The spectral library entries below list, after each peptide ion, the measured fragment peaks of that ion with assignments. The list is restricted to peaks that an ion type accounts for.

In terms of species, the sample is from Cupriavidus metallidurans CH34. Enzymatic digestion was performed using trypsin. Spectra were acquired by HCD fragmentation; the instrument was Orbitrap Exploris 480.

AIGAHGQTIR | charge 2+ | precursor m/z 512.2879
(110.071,0.851) = immonium H
(112.087,0.072) = immonium R-NH3
(157.133,0.895) = a2
(175.119,0.401) = y1
(185.128,0.225) = b2
(242.150,0.369) = b3
(356.198,0.933) = y6^2
(389.248,0.088) = y3
(391.717,0.096) = y7^2
(420.228,0.475) = y8^2
(476.771,0.158) = y9^2
(517.306,0.082) = y4
(574.329,0.771) = y5
(711.389,0.536) = y6
(782.424,0.112) = y7
(822.428,0.094) = y8-NH3
(839.447,1.000) = y8
Confidence: very high, 99%

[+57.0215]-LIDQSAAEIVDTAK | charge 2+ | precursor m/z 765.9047
(201.123,0.099) = y2-NH3
(256.201,1.000) = a2
(284.196,0.125) = b2
(319.197,0.105) = y3
(331.123,0.064) = internal DQS
(399.223,0.172) = b3
(434.224,0.148) = y4
(527.275,0.060) = b4
(533.292,0.180) = y5
(646.375,0.112) = y6
(775.427,0.095) = y7
(846.451,0.096) = y8
(917.495,0.138) = y9
(1004.516,0.243) = y10
(1247.602,0.272) = y12
(1360.691,0.096) = y13
Confidence: high, 85%

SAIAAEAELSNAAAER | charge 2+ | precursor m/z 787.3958
(159.076,0.291) = b2
(175.119,0.501) = y1
(185.129,0.177) = internal AI
(272.160,0.728) = b3
(343.200,0.280) = b4
(375.202,0.214) = y3
(446.232,0.172) = y4
(517.275,0.150) = y5
(631.314,0.237) = y6
(718.346,0.758) = y7
(831.427,0.818) = y8
(960.479,0.636) = y9
(1031.508,1.000) = y10
(1160.551,0.644) = y11
(1231.585,0.802) = y12
(1302.624,0.556) = y13
Confidence: very high, 99%